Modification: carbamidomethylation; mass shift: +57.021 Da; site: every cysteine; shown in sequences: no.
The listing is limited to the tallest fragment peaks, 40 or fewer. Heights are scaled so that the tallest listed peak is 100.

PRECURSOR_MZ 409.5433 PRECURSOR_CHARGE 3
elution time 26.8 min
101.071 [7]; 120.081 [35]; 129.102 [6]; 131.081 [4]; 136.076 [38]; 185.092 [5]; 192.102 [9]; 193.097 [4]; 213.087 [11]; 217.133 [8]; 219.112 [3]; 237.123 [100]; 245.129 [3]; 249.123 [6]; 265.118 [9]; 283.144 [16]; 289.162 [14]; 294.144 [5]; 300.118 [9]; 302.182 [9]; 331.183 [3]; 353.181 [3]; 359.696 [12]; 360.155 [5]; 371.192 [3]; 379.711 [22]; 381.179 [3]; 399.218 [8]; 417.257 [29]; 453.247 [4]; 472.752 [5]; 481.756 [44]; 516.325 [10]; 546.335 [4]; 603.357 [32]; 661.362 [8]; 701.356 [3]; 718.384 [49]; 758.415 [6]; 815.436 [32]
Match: not identified
Neutral mass: 1225.608 Da

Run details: The sample originates from Homo sapiens. Sample conditions: material: brain entorhinal cortex; extract: Tau immunoprecipitate, Triton-soluble, in-gel digest; fraction: gel band 45. The protease here was trypsin. Measured on LTQ Orbitrap Velos (HCD).